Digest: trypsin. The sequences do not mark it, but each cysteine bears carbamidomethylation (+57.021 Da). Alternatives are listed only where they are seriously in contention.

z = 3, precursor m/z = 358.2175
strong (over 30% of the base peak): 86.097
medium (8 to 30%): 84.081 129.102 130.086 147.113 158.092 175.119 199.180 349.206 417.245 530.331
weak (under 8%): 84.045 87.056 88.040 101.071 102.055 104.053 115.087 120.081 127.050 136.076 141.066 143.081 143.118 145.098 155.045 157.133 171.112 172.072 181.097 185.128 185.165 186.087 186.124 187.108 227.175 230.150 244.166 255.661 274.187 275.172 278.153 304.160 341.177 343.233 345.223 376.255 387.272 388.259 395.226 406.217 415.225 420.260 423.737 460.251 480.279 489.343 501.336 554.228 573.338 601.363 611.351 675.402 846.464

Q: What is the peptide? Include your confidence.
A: ILGNGELTKK (99%)

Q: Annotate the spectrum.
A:
m/z 147.113: y1
m/z 376.255: y3
m/z 489.343: y4
m/z 675.402: y6
m/z 395.226: y7^2
m/z 846.464: y8
m/z 423.737: y8^2
m/z 480.279: y9^2
m/z 227.175: b2
m/z 129.102: y1-H2O
m/z 130.086: y1-NH3
m/z 415.225: y8-NH3^2
m/z 199.180: a2
m/z 143.118: int LG-CO
m/z 171.112: int LG
m/z 172.072: int GN
m/z 230.150: int TK
m/z 343.233: int LTK
m/z 84.045: imm(E-H2O)
m/z 84.081: imm(K-NH3)
m/z 86.097: imm(L/I)
m/z 87.056: imm(N)
m/z 102.055: imm(E)

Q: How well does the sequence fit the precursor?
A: Taking 358.2169 as the calculated m/z, the error equals +1.7 ppm.

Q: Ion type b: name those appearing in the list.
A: b2.

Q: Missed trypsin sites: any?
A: Missed cleavages: 1; C-terminal to K9.

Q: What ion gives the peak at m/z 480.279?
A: That peak, m/z 480.279, is y9^2: the last 9 residues (LGNGELTKK), charge 2+.